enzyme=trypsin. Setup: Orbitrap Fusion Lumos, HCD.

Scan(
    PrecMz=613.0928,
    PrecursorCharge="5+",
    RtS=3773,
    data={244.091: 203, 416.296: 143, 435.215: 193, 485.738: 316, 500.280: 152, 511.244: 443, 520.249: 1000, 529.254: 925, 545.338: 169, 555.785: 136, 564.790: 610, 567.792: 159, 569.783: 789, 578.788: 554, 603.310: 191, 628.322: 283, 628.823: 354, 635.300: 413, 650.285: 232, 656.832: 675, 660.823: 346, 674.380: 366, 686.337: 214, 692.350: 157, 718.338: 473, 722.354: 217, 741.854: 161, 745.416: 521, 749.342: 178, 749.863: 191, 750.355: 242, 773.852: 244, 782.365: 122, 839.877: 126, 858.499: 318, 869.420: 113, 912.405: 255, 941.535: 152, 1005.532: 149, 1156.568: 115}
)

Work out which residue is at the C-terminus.
Residue: lysine (K).

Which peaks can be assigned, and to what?
y3+ = 416.296, y4+ = 545.338, y5+ = 674.380, y6+ = 745.416, y7+ = 858.499, y8+ = 1005.532, y9++ = 567.792, y10++ = 603.310, y11++ = 660.823, y12++ = 718.338, y13++ = 782.365, y14++ = 839.877, b6+ = 722.354, b7+ = 869.420, b7++ = 435.215, b8++ = 485.738, b9++ = 529.254, b10+ = 1156.568, b10++ = 578.788, b11++ = 628.322, b12++ = 656.832, b13++ = 692.350, b14++ = 749.863, y8-CH4SO+ = 941.535, y11-CH4SO++ = 628.823, y12-CH4SO++ = 686.337, y13-NH3++ = 773.852, b9-H2O++ = 520.249, b10-H2O++ = 569.783, DQ internal = 244.091

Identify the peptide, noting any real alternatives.
ALDREHFTSVVGADQDDAEM(ox)LAEELRK
Conf.: very high

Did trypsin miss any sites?
2 altogether: after R4 and R26.